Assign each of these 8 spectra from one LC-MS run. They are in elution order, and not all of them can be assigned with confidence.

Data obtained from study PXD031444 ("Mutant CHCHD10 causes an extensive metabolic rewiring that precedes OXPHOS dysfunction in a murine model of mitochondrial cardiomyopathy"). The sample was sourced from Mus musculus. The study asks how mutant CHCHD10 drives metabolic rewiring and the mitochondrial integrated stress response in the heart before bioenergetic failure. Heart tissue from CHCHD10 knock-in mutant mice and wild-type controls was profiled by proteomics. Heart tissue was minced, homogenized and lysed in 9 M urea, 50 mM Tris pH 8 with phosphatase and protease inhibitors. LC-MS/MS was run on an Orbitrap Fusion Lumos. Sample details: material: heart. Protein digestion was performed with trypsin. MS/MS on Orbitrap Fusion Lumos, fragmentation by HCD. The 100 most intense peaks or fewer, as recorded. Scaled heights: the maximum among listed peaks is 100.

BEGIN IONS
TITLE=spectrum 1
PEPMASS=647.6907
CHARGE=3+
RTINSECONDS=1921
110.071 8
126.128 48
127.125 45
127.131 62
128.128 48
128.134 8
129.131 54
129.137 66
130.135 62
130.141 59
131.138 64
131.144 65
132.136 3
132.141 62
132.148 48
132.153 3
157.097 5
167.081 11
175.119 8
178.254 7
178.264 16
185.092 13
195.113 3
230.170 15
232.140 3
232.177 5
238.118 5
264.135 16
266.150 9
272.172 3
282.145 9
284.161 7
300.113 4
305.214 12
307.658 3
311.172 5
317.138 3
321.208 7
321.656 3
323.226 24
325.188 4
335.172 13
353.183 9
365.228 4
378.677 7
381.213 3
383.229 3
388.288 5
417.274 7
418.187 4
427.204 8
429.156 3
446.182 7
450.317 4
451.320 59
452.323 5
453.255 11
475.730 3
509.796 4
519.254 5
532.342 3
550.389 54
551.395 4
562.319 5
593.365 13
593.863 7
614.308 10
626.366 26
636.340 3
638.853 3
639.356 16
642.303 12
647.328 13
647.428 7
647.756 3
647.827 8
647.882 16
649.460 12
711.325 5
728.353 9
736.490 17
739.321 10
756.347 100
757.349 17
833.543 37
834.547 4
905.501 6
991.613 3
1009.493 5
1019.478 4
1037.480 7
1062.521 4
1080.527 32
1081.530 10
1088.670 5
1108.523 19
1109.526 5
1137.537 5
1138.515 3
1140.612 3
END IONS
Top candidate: C[Carbamidomethyl]REPVNPPSAPSVVK[TMTpro]
Probability correct: 99%
Mods: carbamidomethylation on C1 and a TMTpro tag on K15 | Formula: C78[13C]7H142N22[15N]2O25S | Observed mass: 1940.050 Da
Peak identities: y1 = 451.320, y2 = 550.389, y3 = 649.460, y4 = 736.490, y5 = 833.543, y5(2+) = 417.274, y7 = 991.613, y8 = 1088.670, y9(2+) = 593.365, b2 = 317.138, b3 = 446.182, b5 = 642.303, b5(2+) = 321.656, b6 = 756.347, b6(2+) = 378.677, b7(2+) = 427.204, b8(2+) = 475.730, b9 = 1037.480, b10 = 1108.523, b2-17 = 300.113, b3-17 = 429.156, b6-17 = 739.321, b9-18 = 1019.478, a3 = 418.187, a5 = 614.308, a6 = 728.353, a9 = 1009.493, a10 = 1080.527, int(PS-28) = 157.097, int(PS-18) = 167.081, int(PS) = 185.092, int(PP) = 195.113, int(PPS-18) = 264.135, int(PSV-18) = 266.150, int(PPS) = 282.145, int(PSV) = 284.161, int(PVN) = 311.172, int(PPSA) = 353.183, int(PSVV) = 383.229, whole tag = 305.214, tag reporter = 126.128, tag reporter = 127.125, tag reporter = 127.131, tag reporter = 128.128, tag reporter = 128.134, tag reporter = 129.131, tag reporter = 129.137, tag reporter = 130.135, tag reporter = 130.141, tag reporter = 131.138, tag reporter = 131.144, tag reporter = 132.136, tag reporter = 132.141, tag reporter = 132.148, tag reporter = 132.153, y1 13C = 452.323, y2 13C = 551.395, y9(2+) 13C = 593.863, b6 13C = 757.349, y5 13C = 834.547, a10 13C = 1081.530, b10 13C = 1109.526

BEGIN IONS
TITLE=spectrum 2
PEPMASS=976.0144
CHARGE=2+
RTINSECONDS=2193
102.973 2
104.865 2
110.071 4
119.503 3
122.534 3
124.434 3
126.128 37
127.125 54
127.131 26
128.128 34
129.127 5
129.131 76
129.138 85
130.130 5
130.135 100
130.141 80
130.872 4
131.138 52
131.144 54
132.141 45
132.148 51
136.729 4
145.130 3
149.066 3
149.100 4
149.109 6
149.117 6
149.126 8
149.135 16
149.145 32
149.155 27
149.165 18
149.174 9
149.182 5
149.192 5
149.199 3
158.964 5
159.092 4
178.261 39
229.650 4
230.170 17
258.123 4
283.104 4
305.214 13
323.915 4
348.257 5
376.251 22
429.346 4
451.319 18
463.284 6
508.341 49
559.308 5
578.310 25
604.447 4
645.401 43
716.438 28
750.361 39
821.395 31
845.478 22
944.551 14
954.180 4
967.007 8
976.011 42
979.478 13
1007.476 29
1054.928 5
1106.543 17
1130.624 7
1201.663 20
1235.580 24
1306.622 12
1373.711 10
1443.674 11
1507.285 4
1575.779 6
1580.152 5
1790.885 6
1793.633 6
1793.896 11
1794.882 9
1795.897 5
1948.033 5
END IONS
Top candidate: [TMTpro]-ASN[Deamidated]GDAWVEAHGK[TMTpro]
Probability correct: 99%
Mods: a TMTpro tag on the N-terminus, deamidation on N3 and a TMTpro tag on K13 | Formula: C73[13C]14H133N19[15N]4O27 | Observed mass: 1950.014 Da
Peak identities: y1 = 451.319, y2 = 508.341, y3 = 645.401, y4 = 716.438, y5 = 845.478, y6 = 944.551, y7 = 1130.624, y8 = 1201.663, y10 = 1373.711, y12 = 1575.779, b1 = 376.251, b2 = 463.284, b3 = 578.310, b5 = 750.361, b6 = 821.395, b7 = 1007.476, b8 = 1106.543, b9 = 1235.580, b10 = 1306.622, b11 = 1443.674, a1 = 348.257, a7 = 979.478, precursor-18(2+) = 967.007, precursor(2+) = 976.011, int(AW) = 258.123, imm H = 110.071, imm W = 159.092, whole tag = 305.214, tag reporter = 126.128, tag reporter = 127.125, tag reporter = 127.131, tag reporter = 128.128, tag reporter = 129.127, tag reporter = 129.131, tag reporter = 129.138, tag reporter = 130.130, tag reporter = 130.135, tag reporter = 130.141, tag reporter = 131.138, tag reporter = 131.144, tag reporter = 132.141, tag reporter = 132.148

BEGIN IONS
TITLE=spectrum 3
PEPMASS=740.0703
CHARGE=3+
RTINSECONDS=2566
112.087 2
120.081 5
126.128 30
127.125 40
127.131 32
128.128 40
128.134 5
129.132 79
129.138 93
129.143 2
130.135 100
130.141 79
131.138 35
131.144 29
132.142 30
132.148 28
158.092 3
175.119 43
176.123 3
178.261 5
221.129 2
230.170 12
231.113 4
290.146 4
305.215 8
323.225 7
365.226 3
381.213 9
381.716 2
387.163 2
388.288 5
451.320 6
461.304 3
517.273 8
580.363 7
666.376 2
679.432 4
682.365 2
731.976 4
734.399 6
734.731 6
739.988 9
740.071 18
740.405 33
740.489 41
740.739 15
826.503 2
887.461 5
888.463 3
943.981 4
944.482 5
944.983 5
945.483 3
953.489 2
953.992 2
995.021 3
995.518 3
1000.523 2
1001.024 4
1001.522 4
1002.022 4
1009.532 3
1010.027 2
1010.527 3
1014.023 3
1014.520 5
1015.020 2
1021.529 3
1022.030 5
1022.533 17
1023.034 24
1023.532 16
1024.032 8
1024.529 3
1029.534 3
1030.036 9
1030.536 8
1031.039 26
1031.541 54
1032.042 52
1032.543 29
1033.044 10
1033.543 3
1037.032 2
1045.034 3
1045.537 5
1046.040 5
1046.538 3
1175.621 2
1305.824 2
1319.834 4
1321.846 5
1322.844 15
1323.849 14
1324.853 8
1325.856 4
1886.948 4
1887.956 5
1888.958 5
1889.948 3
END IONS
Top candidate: [TMTpro]-TNEK[TMTpro]VELQELNDR and a sodium ion in place of a proton (+21.982 Da), position not fixed by the fragments
Probability correct: 90%
Observed mass: 2217.189 Da
Peak identities: y1 = 175.119, y2 = 290.146, y4 = 517.273, y7 = 887.461, b6(2+) = 666.376, y1-17 = 158.092, y3-17 = 387.163, b12-17(2+) = 1014.023, precursor-17(3+) = 734.399, precursor(3+) = 740.071, imm R-17 = 112.087, whole tag = 305.215, tag reporter = 126.128, tag reporter = 127.125, tag reporter = 127.131, tag reporter = 128.128, tag reporter = 128.134, tag reporter = 129.132, tag reporter = 129.138, tag reporter = 129.143, tag reporter = 130.135, tag reporter = 130.141, tag reporter = 131.138, tag reporter = 131.144, tag reporter = 132.142, tag reporter = 132.148, y1 13C = 176.123, precursor-17(3+) 13C = 734.731, precursor(3+) 13C = 740.405, precursor(3+) 13C2 = 740.739, y7 13C = 888.463, b12-17(2+) 13C = 1014.520, b12-17(2+) 13C2 = 1015.020

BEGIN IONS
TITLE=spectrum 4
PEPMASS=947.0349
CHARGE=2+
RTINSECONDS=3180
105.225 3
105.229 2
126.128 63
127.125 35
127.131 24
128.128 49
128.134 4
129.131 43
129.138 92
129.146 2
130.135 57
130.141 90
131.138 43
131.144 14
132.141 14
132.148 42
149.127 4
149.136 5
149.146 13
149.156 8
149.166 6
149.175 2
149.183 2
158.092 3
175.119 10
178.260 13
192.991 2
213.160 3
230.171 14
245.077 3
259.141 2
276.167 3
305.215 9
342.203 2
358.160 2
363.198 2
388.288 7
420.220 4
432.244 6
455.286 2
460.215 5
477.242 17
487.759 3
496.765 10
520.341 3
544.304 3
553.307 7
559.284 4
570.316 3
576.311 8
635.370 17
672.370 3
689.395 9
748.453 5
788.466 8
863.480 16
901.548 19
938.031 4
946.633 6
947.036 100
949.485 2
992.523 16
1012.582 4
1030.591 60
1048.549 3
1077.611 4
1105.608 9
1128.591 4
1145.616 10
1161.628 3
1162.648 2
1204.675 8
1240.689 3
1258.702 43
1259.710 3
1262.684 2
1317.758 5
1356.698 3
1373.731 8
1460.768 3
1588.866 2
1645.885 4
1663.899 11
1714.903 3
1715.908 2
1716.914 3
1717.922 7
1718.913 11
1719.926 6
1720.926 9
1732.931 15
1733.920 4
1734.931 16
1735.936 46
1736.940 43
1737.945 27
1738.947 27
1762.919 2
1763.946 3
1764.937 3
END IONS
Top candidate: K[TMTpro]SDIDEIVLVGGSTR
Probability correct: 75%
Not ruled out: [TMTpro]-KSDIDEIVLVGGSTR, probability 25%
Too few site-determining ions to place the modification firmly.
Observed mass: 1892.055 Da
Peak identities, taking the likeliest candidate: y1 = 175.119, y2 = 276.167, y3 = 363.198, y4 = 420.220, y5 = 477.242, y6 = 576.311, y7 = 689.395, y8 = 788.466, y9 = 901.548, y10 = 1030.591, y11 = 1145.616, y12 = 1258.702, y13 = 1373.731, y14 = 1460.768, b2 = 520.341, b3 = 635.370, b4 = 748.453, b5 = 863.480, b6 = 992.523, b7 = 1105.608, b7(2+) = 553.307, b8 = 1204.675, b9 = 1317.758, y1-17 = 158.092, y2-17 = 259.141, y5-17 = 460.215, y6-17 = 559.284, y7-17 = 672.370, y10-18 = 1012.582, y11-17 = 1128.591, y12-18 = 1240.689, y13-17 = 1356.698, b7-18(2+) = 544.304, a7 = 1077.611, precursor-18(2+) = 938.031, precursor(2+) = 947.036, int(IV) = 213.160, int(DE) = 245.077, int(EIV) = 342.203, int(IDE) = 358.160, int(EIVL) = 455.286, whole tag = 305.215, tag reporter = 126.128, tag reporter = 127.125, tag reporter = 127.131, tag reporter = 128.128, tag reporter = 128.134, tag reporter = 129.131, tag reporter = 129.138, tag reporter = 129.146, tag reporter = 130.135, tag reporter = 130.141, tag reporter = 131.138, tag reporter = 131.144, tag reporter = 132.141, tag reporter = 132.148, y12 13C = 1259.710

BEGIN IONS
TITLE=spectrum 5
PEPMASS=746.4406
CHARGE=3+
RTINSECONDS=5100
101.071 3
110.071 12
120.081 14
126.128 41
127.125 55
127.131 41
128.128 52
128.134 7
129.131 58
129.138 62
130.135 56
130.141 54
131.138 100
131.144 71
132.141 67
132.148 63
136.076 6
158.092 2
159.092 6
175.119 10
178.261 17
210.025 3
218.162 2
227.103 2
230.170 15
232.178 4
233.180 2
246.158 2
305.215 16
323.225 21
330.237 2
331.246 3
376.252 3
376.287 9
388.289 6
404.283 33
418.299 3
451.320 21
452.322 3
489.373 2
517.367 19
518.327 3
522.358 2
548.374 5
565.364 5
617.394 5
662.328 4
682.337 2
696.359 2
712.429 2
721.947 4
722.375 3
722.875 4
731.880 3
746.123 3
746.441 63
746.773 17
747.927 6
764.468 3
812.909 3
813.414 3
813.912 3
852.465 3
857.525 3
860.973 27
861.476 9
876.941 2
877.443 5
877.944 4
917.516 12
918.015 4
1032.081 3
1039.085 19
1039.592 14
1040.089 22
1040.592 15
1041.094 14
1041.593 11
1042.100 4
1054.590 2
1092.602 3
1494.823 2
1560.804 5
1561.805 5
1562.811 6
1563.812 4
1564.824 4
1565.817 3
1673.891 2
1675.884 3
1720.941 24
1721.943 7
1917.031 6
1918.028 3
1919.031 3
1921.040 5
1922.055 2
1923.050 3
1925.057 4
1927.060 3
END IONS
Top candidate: [TMTpro]-VIPELN[Ammonia-loss]GK[TMTpro]LTGMAFR
Probability correct: 70%
Observed mass: 2236.300 Da
Peak identities: y1 = 175.119, y6 = 682.337, y13 = 1720.941, y13(2+) = 860.973, y14(2+) = 917.516, b1 = 404.283, b2 = 517.367, b8(2+) = 721.947, b11(2+) = 857.525, y1-17 = 158.092, y13-17(2+) = 852.465, a1 = 376.287, a2 = 489.373, precursor(3+) = 746.441, imm F = 120.081, whole tag = 305.215, tag reporter = 126.128, tag reporter = 127.125, tag reporter = 127.131, tag reporter = 128.128, tag reporter = 128.134, tag reporter = 129.131, tag reporter = 129.138, tag reporter = 130.135, tag reporter = 130.141, tag reporter = 131.138, tag reporter = 131.144, tag reporter = 132.141, tag reporter = 132.148, precursor(3+) 13C = 746.773, y13(2+) 13C = 861.476, y14(2+) 13C = 918.015, y13 13C = 1721.943

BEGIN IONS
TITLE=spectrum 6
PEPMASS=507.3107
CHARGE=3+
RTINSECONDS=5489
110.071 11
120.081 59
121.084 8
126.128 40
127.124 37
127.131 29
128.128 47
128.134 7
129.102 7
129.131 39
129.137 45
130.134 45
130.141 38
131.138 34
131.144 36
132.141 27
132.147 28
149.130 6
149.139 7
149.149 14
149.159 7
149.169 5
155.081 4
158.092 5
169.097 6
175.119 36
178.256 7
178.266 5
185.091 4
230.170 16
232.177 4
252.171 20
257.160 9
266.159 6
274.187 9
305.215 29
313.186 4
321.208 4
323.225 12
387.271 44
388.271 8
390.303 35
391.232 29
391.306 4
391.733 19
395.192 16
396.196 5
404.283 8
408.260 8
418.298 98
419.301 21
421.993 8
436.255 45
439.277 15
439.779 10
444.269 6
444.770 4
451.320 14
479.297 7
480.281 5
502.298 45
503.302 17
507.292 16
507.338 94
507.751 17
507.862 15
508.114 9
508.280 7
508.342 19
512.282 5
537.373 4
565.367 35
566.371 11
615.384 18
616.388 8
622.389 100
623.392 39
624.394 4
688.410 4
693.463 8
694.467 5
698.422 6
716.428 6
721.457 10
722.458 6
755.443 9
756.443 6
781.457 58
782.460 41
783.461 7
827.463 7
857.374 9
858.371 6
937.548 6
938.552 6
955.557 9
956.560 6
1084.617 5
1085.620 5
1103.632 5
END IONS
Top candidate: [TMTpro]-IFGVT[Dehydrated]TLDIVR
Probability correct: 75%
Not ruled out: [TMTpro]-IFGVTT[Dehydrated]LDIVR, probability 15%
Too few site-determining ions to place the modification firmly.
Observed mass: 1518.910 Da
Peak identities, taking the likeliest candidate: y1 = 175.119, y2 = 274.187, y3 = 387.271, y4 = 502.298, y5 = 615.384, y6 = 716.428, y9 = 955.557, b1 = 418.298, b2 = 565.367, b3 = 622.389, b4 = 721.457, y1-17 = 158.092, y2-17 = 257.160, y6-18 = 698.422, y7-18 = 781.457, y7-18(2+) = 391.232, y9-18 = 937.548, y10-18 = 1084.617, a1 = 390.303, a2 = 537.373, a4 = 693.463, int(T[Dehydrated]T) = 185.091, imm F = 120.081, whole tag = 305.215, tag reporter = 126.128, tag reporter = 127.124, tag reporter = 127.131, tag reporter = 128.128, tag reporter = 128.134, tag reporter = 129.131, tag reporter = 129.137, tag reporter = 130.134, tag reporter = 130.141, tag reporter = 131.138, tag reporter = 131.144, tag reporter = 132.141, tag reporter = 132.147, imm F 13C = 121.084, y3 13C = 388.271, a1 13C = 391.306, y7-18(2+) 13C = 391.733, b1 13C = 419.301, y4 13C = 503.302, b2 13C = 566.371, y5 13C = 616.388, b3 13C = 623.392, b3 13C2 = 624.394, a4 13C = 694.467, b4 13C = 722.458, y7-18 13C = 782.460, y7-18 13C2 = 783.461, y9-18 13C = 938.552, y9 13C = 956.560, y10-18 13C = 1085.620

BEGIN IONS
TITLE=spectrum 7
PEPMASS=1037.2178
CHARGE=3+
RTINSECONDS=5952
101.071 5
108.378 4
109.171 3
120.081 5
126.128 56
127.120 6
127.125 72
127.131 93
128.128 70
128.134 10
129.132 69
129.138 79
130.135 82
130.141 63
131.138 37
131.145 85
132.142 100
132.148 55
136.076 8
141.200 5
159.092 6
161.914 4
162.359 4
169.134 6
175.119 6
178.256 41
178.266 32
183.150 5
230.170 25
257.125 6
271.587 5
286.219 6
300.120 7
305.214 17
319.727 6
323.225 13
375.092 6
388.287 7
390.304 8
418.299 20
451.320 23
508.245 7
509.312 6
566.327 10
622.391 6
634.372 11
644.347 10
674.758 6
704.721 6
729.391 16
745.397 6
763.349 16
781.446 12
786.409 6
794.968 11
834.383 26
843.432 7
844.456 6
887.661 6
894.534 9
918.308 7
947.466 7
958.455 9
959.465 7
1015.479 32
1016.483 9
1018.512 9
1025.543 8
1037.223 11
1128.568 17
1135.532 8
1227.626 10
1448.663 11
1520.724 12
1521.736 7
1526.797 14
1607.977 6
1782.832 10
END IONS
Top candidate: [TMTpro]-ITDFIK[TMTpro]FDTGNLC[Carbamidomethyl]MVTGGANLGR selected as M+1
Probability correct: 95%
Mods: a TMTpro tag on the N-terminus, a TMTpro tag on K6 and carbamidomethylation on C13 | Formula: C124[13C]14H224N32[15N]4O40S2 | Observed mass: 3108.632 Da (M+1 peak)
Peak identities: y1 = 175.119, y7 = 644.347, y8 = 745.397, y9 = 844.456, y11 = 1135.532, y15 = 1520.724, y17 = 1782.832, b1 = 418.299, b3 = 634.372, b4 = 781.446, b5 = 894.534, b8(2+) = 794.968, a1 = 390.304, imm F = 120.081, whole tag = 305.214, tag reporter = 126.128, tag reporter = 127.120, tag reporter = 127.125, tag reporter = 127.131, tag reporter = 128.128, tag reporter = 128.134, tag reporter = 129.132, tag reporter = 129.138, tag reporter = 130.135, tag reporter = 130.141, tag reporter = 131.138, tag reporter = 131.145, tag reporter = 132.142, tag reporter = 132.148, y15 13C = 1521.736

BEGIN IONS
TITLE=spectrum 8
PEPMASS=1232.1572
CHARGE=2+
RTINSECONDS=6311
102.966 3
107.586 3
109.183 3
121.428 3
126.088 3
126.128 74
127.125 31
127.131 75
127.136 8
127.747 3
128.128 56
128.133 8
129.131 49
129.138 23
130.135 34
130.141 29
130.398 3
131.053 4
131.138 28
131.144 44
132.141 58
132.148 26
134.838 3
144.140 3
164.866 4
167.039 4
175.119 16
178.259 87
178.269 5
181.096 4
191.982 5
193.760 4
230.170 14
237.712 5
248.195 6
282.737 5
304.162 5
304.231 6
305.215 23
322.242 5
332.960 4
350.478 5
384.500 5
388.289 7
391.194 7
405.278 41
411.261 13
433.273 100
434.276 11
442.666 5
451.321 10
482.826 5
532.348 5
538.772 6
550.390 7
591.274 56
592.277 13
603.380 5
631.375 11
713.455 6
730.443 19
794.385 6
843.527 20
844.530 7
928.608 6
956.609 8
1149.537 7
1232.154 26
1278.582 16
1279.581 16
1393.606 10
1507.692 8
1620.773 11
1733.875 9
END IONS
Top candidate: [TMTpro]-QPTVLILDEATSALDAESER selected as M+1
Probability correct: 99%
Mods: a TMTpro tag on the N-terminus | Formula: C99[13C]7H177N25[15N]2O39 | Observed mass: 2462.300 Da (M+1 peak)
Peak identities: y1 = 175.119, y2 = 304.162, y3 = 391.194, y5 = 591.274, y11 = 1149.537, y12 = 1278.582, y13 = 1393.606, b1 = 433.273, b3 = 631.375, b4 = 730.443, b5 = 843.527, b6 = 956.609, a1 = 405.278, a3 = 603.380, int(PTVL) = 411.261, whole tag = 305.215, tag reporter = 126.128, tag reporter = 127.125, tag reporter = 127.131, tag reporter = 127.136, tag reporter = 128.128, tag reporter = 128.133, tag reporter = 129.131, tag reporter = 129.138, tag reporter = 130.135, tag reporter = 130.141, tag reporter = 131.138, tag reporter = 131.144, tag reporter = 132.141, tag reporter = 132.148, b1 13C = 434.276, y5 13C = 592.277, b5 13C = 844.530, y12 13C = 1279.581